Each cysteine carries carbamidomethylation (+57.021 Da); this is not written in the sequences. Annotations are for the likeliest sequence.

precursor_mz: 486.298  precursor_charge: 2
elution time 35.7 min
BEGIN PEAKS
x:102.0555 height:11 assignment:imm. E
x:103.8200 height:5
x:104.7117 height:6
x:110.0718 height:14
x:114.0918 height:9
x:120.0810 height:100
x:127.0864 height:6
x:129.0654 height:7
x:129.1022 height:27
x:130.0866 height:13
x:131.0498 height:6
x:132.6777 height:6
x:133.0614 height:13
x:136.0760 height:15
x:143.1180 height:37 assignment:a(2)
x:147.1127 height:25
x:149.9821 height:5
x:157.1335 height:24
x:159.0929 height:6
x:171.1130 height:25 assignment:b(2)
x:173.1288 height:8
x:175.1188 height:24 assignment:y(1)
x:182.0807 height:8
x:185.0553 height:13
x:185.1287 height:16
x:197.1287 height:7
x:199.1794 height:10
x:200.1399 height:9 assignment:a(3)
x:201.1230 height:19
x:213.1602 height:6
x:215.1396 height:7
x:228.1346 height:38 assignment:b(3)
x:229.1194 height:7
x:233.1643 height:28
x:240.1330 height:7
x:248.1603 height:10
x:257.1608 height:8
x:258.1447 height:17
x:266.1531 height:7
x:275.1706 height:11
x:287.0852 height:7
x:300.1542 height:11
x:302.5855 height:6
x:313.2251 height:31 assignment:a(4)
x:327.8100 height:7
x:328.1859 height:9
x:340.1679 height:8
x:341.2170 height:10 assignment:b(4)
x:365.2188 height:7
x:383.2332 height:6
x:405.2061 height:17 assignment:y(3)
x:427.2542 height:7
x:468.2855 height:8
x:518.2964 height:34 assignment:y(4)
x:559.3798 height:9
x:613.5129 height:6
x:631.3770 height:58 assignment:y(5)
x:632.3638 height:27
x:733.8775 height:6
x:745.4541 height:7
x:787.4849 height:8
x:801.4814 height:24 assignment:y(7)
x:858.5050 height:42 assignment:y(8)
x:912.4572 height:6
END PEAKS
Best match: LGGILITER
Confidence: almost certain
Competing matches: n/a
PTMs: none | Backbone bonds with an ion: 7 of 8 | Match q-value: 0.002 | Cleavage: one end was not made by the enzyme | Residues whose order the peaks leave open: T7-E8

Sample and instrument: The proteins were cleaved with trypsin. Precursors were fragmented using HCD; instrument: Q Exactive HF.